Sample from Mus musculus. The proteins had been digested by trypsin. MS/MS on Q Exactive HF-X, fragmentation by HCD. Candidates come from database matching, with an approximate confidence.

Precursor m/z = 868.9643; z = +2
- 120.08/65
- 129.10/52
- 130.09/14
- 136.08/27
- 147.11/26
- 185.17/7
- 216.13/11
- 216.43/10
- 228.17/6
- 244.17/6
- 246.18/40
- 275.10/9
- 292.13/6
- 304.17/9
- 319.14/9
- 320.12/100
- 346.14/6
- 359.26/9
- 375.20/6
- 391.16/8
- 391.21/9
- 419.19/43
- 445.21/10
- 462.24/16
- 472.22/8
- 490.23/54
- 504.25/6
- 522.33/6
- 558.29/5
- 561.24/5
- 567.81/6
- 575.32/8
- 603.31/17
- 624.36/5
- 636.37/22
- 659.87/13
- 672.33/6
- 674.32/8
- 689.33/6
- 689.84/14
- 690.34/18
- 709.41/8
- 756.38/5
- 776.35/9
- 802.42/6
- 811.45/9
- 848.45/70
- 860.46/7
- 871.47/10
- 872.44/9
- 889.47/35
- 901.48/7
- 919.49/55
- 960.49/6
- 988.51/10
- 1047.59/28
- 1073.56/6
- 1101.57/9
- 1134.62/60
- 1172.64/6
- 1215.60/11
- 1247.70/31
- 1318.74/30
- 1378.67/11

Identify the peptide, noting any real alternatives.
DGFVALSKAPDNYIVK 99%

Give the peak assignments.
320.12  b3
848.45  y7
120.08  imm(F)
1134.62  y10
919.49  y8
490.23  b5
129.10  y1-H2O
419.19  b4
246.18  y2
889.47  b9
1247.70  y11
1318.74  y12
1047.59  y9
136.08  imm(Y)
147.11  y1
636.37  y5
690.34  b7
603.31  b6
462.24  a5
130.09  y1-NH3
689.84  b13(2+)
659.87  y12(2+)
1215.60  b12
216.13  int. SK
1378.67  b13
871.47  b9-H2O
359.26  y3
1101.57  b11
811.45  y15(2+)
304.17  int. GFV
872.44  b9-NH3
472.22  b5-H2O
709.41  y13(2+)
575.32  a6
901.48  y8-H2O
860.46  prec-NH3(2+)
375.20  int. GFVA
567.81  y10(2+)
1073.56  a11
672.33  b7-H2O
522.33  y4
228.17  y2-H2O
292.13  a3
624.36  y11(2+)

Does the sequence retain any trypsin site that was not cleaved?
1 skipped, after K8.

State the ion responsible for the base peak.
The ion observed at m/z 320.12 is b3. It represents the first 3 residues (DGF), charge 1+.